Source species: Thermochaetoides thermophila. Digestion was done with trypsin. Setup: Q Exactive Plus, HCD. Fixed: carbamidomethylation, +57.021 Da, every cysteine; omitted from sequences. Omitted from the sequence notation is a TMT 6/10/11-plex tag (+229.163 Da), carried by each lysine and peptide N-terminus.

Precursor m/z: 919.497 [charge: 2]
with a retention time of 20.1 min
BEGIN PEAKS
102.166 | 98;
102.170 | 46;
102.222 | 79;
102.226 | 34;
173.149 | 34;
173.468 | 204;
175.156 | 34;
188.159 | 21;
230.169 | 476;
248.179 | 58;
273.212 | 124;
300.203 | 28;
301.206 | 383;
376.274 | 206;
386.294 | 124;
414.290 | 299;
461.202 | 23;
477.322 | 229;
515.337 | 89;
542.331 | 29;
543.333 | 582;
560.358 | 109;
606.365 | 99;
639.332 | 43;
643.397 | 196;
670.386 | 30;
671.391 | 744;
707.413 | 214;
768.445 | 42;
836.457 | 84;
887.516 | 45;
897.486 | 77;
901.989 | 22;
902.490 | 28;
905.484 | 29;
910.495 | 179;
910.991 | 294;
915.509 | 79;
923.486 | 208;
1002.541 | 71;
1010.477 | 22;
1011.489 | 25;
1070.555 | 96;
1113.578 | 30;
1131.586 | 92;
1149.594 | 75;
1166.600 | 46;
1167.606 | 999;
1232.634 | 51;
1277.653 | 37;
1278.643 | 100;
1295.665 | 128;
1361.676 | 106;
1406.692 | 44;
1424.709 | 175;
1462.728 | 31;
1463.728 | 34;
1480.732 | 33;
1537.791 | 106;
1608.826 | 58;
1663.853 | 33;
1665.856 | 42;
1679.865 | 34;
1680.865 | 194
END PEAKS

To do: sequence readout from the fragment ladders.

The 2+ precursor ion, m/z 919.497, has neutral mass 1836.979 Da.

We read the y series from the C-terminus, starting from water plus a proton (19.018):
y1 376.274: +357.256 = K(+229.16)
y2 477.322: +101.048 = T
y3 606.365: +129.043 = E
y4 707.413: +101.048 = T
y5 836.457: +129.044 = E
y6 923.486: +87.029 = S
y7 1070.555: +147.069 = F
y8 1167.606: +97.051 = P
y9 1295.665: +128.059 = Q
y10 1424.709: +129.044 = E
y11 1537.791: +113.082 = L/I
Step from the final y ion to the whole peptide (MH+): 300.20 = A with the terminal +229.16

b ions read from the N-terminal end; the starting point is a proton (1.007):
b1 301.206: +300.199 = A with the terminal +229.16
b2 414.290: +113.084 = L/I
b3 543.333: +129.043 = E
b4 671.391: +128.058 = Q
b5 768.445: +97.054 = P
b6 915.509: +147.064 = F
b7 1002.541: +87.032 = S
b8 1131.586: +129.045 = E
b9 1232.634: +101.048 = T
b10 1361.676: +129.042 = E
b11 1462.728: +101.052 = T
MH+ - H2O - last b ion: 357.25 = K(+229.16)

Peptide: AIEQPFSETETK | calculated mass: 1836.987 Da. The masses do not tell L from I, so that choice is not read from the ladders.

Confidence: very strong, 99%
Ion assignments:
230.169	whole tag
273.212	a1
301.206	b1
376.274	y1
386.294	a2
414.290	b2
461.202	PFSE internal
477.322	y2
515.337	a3
543.333	b3
606.365	y3
639.332	y9-H2O^2+
643.397	a4
671.391	b4
707.413	y4
768.445	b5
836.457	y5
887.516	a6
905.484	y6-H2O
910.495	prec-H2O^2+
910.991	prec-NH3^2+
915.509	b6
923.486	y6
1002.541	b7
1070.555	y7
1113.578	b8-H2O
1131.586	b8
1149.594	y8-H2O
1167.606	y8
1232.634	b9
1277.653	y9-H2O
1278.643	y9-NH3
1295.665	y9
1361.676	b10
1406.692	y10-H2O
1424.709	y10
1462.728	b11
1463.728	b11 isotope
1537.791	y11